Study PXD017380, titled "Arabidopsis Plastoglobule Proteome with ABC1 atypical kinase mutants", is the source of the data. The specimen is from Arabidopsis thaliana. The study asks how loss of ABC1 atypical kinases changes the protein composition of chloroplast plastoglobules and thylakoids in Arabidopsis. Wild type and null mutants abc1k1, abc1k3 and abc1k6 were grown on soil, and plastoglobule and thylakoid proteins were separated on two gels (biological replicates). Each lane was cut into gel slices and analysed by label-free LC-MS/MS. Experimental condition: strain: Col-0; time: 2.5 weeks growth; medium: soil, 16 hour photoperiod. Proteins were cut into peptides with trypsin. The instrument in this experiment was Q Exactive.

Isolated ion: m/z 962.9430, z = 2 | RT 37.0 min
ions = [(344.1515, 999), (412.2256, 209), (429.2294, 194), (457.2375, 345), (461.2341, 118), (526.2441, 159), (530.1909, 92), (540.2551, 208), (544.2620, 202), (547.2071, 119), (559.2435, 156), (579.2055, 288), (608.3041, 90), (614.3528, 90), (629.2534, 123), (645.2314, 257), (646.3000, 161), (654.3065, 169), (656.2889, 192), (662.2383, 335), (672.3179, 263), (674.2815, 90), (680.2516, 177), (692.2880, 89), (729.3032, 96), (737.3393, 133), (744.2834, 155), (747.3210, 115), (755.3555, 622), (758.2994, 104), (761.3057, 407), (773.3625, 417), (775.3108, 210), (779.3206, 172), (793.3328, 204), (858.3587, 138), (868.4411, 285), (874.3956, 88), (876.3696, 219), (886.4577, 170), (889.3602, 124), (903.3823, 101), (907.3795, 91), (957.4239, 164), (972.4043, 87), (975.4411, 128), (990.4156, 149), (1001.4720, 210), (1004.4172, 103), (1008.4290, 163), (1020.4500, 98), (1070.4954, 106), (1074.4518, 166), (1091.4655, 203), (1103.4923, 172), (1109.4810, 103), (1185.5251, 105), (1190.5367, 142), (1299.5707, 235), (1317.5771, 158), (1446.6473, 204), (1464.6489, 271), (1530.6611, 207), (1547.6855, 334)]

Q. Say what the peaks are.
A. y4 at 461.2341 | y5 +F at 608.3041 | b3 +VDE at 344.1515 | b4 +I at 457.2375 | b5 +S at 544.2620 | b6 +Q at 672.3179 | b7 +T at 773.3625 | b8 +I at 886.4577 | b9 +D at 1001.4720 | b12 +SDN at 1317.5771 | b13 +F at 1464.6489 | y8-NH3 at 907.3795 | b5-H2O at 526.2441 | b6-H2O at 654.3065 | b7-H2O at 755.3555 | b8-H2O at 868.4411 | b10-H2O at 1070.4954 | b11-H2O at 1185.5251 | b12-H2O at 1299.5707 | b13-H2O at 1446.6473 | b14-H2O at 1547.6855

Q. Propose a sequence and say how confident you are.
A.
1) VDEISQTIDSDNFTVQN: 0.99

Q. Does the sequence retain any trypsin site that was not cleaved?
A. Missed cleavages: none.

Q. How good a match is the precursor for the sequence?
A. The error is +0.9 ppm relative to the theoretical m/z of 962.9422.